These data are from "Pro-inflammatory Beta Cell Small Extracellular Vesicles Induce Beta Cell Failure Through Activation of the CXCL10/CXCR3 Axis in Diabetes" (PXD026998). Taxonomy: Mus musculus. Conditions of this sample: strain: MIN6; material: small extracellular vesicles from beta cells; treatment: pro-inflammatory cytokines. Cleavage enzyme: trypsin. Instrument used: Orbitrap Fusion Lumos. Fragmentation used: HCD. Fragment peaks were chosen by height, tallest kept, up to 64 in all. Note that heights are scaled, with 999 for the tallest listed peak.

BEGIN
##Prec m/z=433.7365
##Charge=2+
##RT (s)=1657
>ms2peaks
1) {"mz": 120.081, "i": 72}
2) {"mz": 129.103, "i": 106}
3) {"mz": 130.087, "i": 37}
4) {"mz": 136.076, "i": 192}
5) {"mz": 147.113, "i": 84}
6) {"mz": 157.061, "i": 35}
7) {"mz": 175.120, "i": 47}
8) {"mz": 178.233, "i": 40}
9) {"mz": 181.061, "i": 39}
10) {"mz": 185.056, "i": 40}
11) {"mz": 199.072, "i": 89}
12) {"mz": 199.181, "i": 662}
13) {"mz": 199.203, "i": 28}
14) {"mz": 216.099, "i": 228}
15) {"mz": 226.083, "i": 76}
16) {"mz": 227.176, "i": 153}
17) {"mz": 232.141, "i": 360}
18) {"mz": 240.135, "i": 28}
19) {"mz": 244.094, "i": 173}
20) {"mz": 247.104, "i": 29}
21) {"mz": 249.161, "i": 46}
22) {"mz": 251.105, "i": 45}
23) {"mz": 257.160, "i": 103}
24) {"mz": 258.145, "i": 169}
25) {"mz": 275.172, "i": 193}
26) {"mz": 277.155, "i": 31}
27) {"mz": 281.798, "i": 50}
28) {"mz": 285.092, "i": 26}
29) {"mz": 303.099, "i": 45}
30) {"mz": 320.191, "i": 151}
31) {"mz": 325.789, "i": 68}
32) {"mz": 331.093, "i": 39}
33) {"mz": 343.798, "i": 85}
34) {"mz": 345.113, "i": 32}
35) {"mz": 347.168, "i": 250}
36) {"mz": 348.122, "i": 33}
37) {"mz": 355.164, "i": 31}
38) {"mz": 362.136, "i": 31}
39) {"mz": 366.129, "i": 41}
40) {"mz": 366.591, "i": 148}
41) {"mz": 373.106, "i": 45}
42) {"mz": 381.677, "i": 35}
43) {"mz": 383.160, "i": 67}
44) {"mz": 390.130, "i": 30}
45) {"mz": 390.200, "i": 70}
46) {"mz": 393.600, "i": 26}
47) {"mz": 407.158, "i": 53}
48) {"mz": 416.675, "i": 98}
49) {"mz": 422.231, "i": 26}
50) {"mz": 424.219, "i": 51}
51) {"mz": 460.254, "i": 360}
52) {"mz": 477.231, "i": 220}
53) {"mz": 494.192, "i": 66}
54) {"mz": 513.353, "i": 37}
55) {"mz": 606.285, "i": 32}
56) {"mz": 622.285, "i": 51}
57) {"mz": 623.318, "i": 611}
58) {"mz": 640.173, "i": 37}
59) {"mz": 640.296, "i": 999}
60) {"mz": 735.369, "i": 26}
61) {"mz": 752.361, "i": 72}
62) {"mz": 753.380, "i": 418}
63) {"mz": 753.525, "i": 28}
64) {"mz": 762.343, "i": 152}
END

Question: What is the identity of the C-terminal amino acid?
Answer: K = lysine.

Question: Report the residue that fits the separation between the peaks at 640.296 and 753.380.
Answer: The interval measures 113.084 and matches leucine or isoleucine (L/I), residue mass 113.084.

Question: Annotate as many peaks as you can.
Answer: {"y1 +K": 147.113, "y2 +Q": 275.172, "y3 +D": 390.200, "y4 +S": 477.231, "y5 +Y": 640.296, "y6 +L": 753.380, "b2 +IL": 227.176, "y1-H2O": 129.103, "y1-NH3": 130.087, "y2-H2O": 257.160, "y2-NH3": 258.145, "y5-H2O": 622.285, "y6-H2O": 735.369, "a2": 199.181, "internal LY-CO": 249.161, "internal YS": 251.105, "internal LY": 277.155, "internal YSD-H2O": 348.122, "internal YSD": 366.129, "internal YSDQ": 494.192, "imm(Y)": 136.076}

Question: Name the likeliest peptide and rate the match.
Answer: ILYSDQK
Posterior probability: 99%
Looks chimeric with: NEYLDGR [z=2] - y1 175.120, y2 232.141, b2 244.094, y3 347.168, b3 407.158, y4 460.254, y5 623.318, y6 752.361